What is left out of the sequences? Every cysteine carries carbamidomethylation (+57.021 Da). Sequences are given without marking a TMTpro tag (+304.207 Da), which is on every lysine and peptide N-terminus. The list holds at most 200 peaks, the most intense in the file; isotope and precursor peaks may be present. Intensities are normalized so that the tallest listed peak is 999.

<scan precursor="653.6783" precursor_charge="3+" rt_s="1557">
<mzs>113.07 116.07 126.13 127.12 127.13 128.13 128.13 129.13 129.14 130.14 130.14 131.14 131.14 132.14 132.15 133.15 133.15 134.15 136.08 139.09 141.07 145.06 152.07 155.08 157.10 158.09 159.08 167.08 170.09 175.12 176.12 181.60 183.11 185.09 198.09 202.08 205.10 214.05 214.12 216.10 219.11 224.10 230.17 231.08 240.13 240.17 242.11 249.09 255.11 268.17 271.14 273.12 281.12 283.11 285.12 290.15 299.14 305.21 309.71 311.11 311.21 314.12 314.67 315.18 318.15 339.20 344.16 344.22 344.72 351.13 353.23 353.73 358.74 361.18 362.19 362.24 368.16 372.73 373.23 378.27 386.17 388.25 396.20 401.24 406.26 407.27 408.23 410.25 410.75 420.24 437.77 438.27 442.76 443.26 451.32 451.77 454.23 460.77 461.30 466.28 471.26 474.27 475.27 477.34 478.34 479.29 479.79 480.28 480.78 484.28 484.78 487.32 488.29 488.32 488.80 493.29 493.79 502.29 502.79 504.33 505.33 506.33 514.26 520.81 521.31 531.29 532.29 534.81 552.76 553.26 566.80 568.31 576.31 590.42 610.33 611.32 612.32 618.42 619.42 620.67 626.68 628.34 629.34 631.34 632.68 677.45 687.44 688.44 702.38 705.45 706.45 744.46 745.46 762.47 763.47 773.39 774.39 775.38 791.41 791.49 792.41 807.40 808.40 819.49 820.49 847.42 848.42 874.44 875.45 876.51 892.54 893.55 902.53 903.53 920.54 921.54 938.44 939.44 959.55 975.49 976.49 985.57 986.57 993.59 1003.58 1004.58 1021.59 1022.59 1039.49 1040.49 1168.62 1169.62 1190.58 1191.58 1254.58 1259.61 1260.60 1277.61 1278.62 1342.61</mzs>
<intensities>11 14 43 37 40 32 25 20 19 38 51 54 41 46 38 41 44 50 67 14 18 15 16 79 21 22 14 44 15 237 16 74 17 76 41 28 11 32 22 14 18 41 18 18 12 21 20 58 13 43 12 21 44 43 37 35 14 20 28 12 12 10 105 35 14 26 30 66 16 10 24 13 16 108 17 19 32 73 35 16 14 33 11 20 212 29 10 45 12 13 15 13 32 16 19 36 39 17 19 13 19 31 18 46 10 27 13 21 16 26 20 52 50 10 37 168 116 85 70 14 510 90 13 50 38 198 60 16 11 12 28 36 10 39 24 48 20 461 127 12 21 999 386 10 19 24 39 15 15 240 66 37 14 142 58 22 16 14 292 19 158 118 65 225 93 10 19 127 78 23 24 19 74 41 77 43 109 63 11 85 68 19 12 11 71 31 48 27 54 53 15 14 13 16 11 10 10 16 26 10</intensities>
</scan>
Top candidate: TVLSGGTTM[Oxidation]YPGIADR
Chance of being right: 50%
Could also be: TVLSGGTTM[Oxidation]YPGLADR (prob. 50%)
The I/L forms fit the peaks equally well.
Observed mass: 1958.013 Da
Identified fragments (top candidate): 628.34: y6 | 505.33: b2 | 618.42: b3 | 629.34: y6 isotope | 791.41: y7 | 705.45: b4 | 175.12: y1 | 819.49: b6 | 406.26: b1 | 531.29: y5 | 792.41: y7 isotope | 762.47: b5 | 619.42: b3 isotope | 874.44: y8-CH4SO | 938.44: y8 | 361.18: y3 | 314.67: y6++ | 820.49: b6 isotope | 506.33: b2 isotope | 975.49: y9-CH4SO | 155.08: PG internal | 875.45: y8-CH4SO isotope | 920.54: b7 | 902.53: b7-H2O | 1003.58: b8-H2O | 976.49: y9-CH4SO isotope | 136.08: imm. Y | 706.45: b4 isotope | 939.44: y8 isotope | 532.29: y5 isotope | 249.09: TM[Oxidation] internal | 763.47: b5 isotope | 1039.49: y9 | 131.14: tag reporter | 1040.49: y9 isotope | 487.32: b2-H2O | 130.14: tag reporter | 134.15: tag reporter | 611.32: y6-NH3 | 1021.59: b8 | 132.14: tag reporter | 477.34: a2 | 133.15: tag reporter | 126.13: tag reporter | 268.17: PGI internal | 283.11: M[Oxidation]Y-CO internal | 921.54: b7 isotope | 198.09: GGT-H2O internal | 903.53: b7-H2O isotope | 133.15: tag reporter | 131.14: tag reporter | 127.13: tag reporter | 590.42: a3 | 687.44: b4-H2O | 454.23: PGIAD internal | 130.14: tag reporter | 132.15: tag reporter | 744.46: b5-H2O | 127.12: tag reporter | 315.18: y6++ isotope | 290.15: y2 | 128.13: tag reporter | 1004.58: b8-H2O isotope | 474.27: y4 | 344.16: y3-NH3 | 407.27: b1 isotope | 202.08: SGG internal | 1022.59: b8 isotope | 339.20: PGIA internal | 128.13: tag reporter | 610.33: y6-H2O | 677.45: a4 | 892.54: a7 | 158.09: y1-NH3 | 773.39: y7-H2O | 273.12: y2-NH3 | 129.13: tag reporter | 305.21: tag ion | 612.32: y6-NH3 isotope | 129.14: tag reporter | 791.49: a6 | 893.55: a7 isotope | 231.08: TM[Oxidation]-H2O internal | 141.07: GT-H2O internal | 475.27: y4 isotope | 362.19: y3 isotope | 774.39: y7-NH3 | 378.27: a1 | 176.12: y1 isotope | 1277.61: y13-CH4SO | 1191.58: y12-CH4SO isotope | 1168.62: b9 | 145.06: SG internal | 688.44: b4-H2O isotope | 216.10: GGT internal | 745.46: b5-H2O isotope | 1169.62: b9 isotope | 159.08: GT internal | 318.15: YPG internal | 775.38: y7-NH3 isotope | 1190.58: y12-CH4SO | 514.26: y5-NH3 | 311.11: M[Oxidation]Y internal | 1254.58: y12 | 993.59: a8 | 396.20: y7++ | 478.34: a2 isotope | 488.32: b2-H2O isotope

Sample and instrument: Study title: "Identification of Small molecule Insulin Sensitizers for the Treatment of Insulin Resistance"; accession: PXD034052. Source species: Mus musculus. Recorded for this sample: multiplex: pooled TMTpro-16plex channels of mixed experimental conditions. Enzymatic digestion was performed using trypsin. Instrument: Orbitrap Eclipse (fragmentation by HCD).